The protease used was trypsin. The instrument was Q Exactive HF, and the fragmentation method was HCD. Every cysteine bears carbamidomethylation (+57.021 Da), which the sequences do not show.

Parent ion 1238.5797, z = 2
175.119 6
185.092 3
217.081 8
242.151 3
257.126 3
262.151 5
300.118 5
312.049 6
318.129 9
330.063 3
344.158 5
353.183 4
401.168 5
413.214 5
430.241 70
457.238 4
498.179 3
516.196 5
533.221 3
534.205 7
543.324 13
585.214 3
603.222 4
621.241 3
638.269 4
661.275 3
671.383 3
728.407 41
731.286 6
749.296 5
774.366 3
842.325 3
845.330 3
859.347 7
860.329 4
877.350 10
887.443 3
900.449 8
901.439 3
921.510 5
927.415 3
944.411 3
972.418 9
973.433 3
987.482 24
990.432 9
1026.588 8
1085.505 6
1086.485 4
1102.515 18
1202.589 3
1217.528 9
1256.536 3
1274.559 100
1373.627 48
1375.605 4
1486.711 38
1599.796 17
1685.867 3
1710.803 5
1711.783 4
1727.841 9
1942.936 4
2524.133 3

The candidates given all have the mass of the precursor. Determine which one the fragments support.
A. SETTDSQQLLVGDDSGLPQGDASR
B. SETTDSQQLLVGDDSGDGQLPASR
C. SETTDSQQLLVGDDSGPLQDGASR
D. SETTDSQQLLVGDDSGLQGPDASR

B, sequence SETTDSQQLLVGDDSGDGQLPASR.

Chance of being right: 99%
Labelled peaks: y1 (175.119), b2 (217.081), int. QL (242.151), int. QQ (257.126), y2 (262.151), b3-18 (300.118), b3 (318.129), int. SQQ (344.158), b4-18 (401.168), y4-17 (413.214), y4 (430.241), int. SQQL (457.238), b5-18 (516.196), b5 (534.205), y5 (543.324), b6-18 (603.222), b6 (621.241), y6 (671.383), y7 (728.407), b7-18 (731.286), b7 (749.296), b8-18 (859.347), b8-17 (860.329), b8 (877.350), y9 (900.449), b9-18 (972.418), y10 (987.482), b9 (990.432), b10-18 (1085.505), b10-17 (1086.485), y11 (1102.515), b11 (1202.589), y12 (1217.528), y13-18 (1256.536), y13 (1274.559), y14 (1373.627), y15 (1486.711), y16 (1599.796), y17 (1727.841), y19 (1942.936)